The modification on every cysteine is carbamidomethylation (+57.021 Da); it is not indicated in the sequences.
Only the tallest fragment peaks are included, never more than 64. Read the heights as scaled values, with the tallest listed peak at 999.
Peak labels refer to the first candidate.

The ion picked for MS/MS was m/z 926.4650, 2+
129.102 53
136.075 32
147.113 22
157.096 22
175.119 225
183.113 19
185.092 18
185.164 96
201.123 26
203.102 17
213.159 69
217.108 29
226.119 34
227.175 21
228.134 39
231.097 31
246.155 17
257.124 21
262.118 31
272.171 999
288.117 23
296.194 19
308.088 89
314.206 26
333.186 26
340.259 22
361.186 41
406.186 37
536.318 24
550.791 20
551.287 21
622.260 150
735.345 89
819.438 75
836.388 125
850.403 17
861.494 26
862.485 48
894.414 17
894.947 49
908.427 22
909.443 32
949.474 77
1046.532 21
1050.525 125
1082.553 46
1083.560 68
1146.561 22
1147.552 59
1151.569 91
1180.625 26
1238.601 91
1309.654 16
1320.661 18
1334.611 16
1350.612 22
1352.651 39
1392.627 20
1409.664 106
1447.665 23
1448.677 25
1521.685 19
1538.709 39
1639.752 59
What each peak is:
- y1 +R, 175.12
- y2 +A, 246.16
- y3 +C, 406.19
- y5 +SE, 622.26
- y6 +I, 735.35
- y7 +T, 836.39
- y8 +L, 949.47
- y9 +T, 1050.53
- y10 +T, 1151.57
- y11 +S, 1238.60
- y12 +N, 1352.65
- y13 +G, 1409.66
- y14 +E, 1538.71
- y15 +T, 1639.75
- b2 +IV, 213.16
- b3 +T, 314.21
- y13-NH3, 1392.63
- y14-NH3, 1521.69
- b3-H2O, 296.19
- a2, 185.16
- int. TEG, 288.12
Best match: IVTEGNSTTLTISECAR (good, 90%)
Modifications: only the fixed ones | Molecular formula: C75H130N22O30S | Theoretical neutral mass: 1850.9044 Da | Precursor mass error: +6.0 ppm | Matched intensity: 40% | Bonds covered: 14 of 16 | Organism: Danio rerio | Observed mass: 1850.915 Da

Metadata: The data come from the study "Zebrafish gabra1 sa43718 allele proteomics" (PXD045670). The sample is from Danio rerio. Sample conditions: material: whole brain homogenate. Digestion of the proteins employed trypsin. The spectra were recorded on Q Exactive.